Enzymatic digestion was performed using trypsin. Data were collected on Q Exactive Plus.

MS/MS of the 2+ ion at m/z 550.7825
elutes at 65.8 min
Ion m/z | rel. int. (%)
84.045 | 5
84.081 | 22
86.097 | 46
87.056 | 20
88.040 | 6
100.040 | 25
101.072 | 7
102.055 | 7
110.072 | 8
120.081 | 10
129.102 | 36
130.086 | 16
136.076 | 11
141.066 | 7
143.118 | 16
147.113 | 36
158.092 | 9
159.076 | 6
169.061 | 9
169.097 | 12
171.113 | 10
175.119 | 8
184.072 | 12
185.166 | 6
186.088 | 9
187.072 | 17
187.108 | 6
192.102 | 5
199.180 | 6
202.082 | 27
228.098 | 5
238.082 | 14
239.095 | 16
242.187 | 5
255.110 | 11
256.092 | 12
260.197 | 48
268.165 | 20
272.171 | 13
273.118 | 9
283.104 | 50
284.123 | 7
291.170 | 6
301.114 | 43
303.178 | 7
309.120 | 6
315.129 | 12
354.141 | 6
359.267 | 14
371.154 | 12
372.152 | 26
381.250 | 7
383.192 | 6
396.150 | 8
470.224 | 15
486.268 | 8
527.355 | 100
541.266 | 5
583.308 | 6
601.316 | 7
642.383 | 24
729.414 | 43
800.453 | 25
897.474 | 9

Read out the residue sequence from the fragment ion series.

In neutral form, the 2+ precursor at m/z 550.7825 has a mass of 1099.550 Da.

y series | from C-terminus | start H2O + H+ (19.018):
y1 147.113: +128.095 = K
y2 260.197: +113.084 = L/I
y3 359.267: +99.070 = V
y5 527.355: +168.088 = a gap that fits A + P (order open)
y6 642.383: +115.028 = D
y7 729.414: +87.031 = S
y8 800.453: +71.039 = A
Last y ion to MH+: 300.10 = a gap that fits H + Y, or N + W (order open)

In the b series, reading runs from the N-terminus and begins at a proton (1.007):
b1 100.040: +99.033 = G with the terminal +42.01
b2 187.072: +87.032 = S
b3 301.114: +114.042 = N
b4 372.152: +71.038 = A

From these steps alone: (+42.01)-GSNASD{168.088}VLK. Each L may be isoleucine.

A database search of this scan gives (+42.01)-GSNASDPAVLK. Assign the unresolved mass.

PA accounts for the 168.088 gap (calc. 168.090).
Calculated mass 1099.551 Da; observed 1099.550 Da.

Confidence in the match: confident
Annotation: {"84.081": "imm. K-NH3", "86.097": "imm. L/I", "87.056": "imm. N", "88.040": "imm. D", "100.040": "b1", "129.102": "y1-H2O", "130.086": "y1-NH3", "143.118": "internal AV-CO", "147.113": "y1", "158.092": "internal NA-CO", "159.076": "a2", "169.061": "b2-H2O", "169.097": "internal PA", "171.113": "internal AV", "184.072": "internal SN-H2O", "186.088": "internal NA", "187.072": "b2", "202.082": "internal SN", "242.187": "y2-H2O", "260.197": "y2", "268.165": "internal PAV", "273.118": "a3", "283.104": "b3-H2O", "284.123": "internal DPA", "301.114": "b3", "354.141": "b4-H2O", "359.267": "y3", "371.154": "internal ASDP", "372.152": "b4", "381.250": "internal PAVL", "383.192": "internal DPAV", "527.355": "y5", "642.383": "y6", "729.414": "y7", "800.453": "y8", "897.474": "y9-NH3"}